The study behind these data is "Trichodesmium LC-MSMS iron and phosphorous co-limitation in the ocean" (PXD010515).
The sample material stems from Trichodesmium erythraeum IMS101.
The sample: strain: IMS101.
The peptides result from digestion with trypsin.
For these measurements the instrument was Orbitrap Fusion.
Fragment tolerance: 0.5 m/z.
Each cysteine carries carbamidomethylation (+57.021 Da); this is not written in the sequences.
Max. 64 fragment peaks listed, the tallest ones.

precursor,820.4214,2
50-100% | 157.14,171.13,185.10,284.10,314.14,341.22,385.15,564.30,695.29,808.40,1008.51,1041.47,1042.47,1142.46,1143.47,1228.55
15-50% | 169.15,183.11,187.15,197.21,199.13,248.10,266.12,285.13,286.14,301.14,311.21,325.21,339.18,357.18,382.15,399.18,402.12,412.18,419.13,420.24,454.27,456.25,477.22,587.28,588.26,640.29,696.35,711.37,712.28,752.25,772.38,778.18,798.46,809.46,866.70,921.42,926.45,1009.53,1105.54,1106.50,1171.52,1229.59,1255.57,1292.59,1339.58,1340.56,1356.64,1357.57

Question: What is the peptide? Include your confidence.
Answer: SPVQGYSLLMSGTATK [99%]

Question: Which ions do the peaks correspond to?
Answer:
157.14	a2
185.10	b2
248.10	y2
266.12	b3-H2O
284.10	b3
301.14	y3-H2O
402.12	y4-H2O
412.18	b4
420.24	y4
477.22	y5
564.30	y6
695.29	y7
696.35	y7 M+1
808.40	y8
809.46	y8 M+1
921.42	y9
1008.51	y10
1009.53	y10 M+1
1171.52	y11
1228.55	y12
1229.59	y12 M+1
1356.64	y13
1357.57	y13 M+1

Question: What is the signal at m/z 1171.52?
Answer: m/z 1171.52 represents y11, namely the last 11 residues (YSLLMSGTATK), charge 1+.

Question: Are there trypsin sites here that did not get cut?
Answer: No site was missed.

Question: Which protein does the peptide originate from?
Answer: DUF4382 domain-containing protein (Tery_2785, Q110V8), residues 151 to 166.

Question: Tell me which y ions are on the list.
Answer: y2, y4, y5, y6, y7, y8, y9, y10, y11, y12 and y13.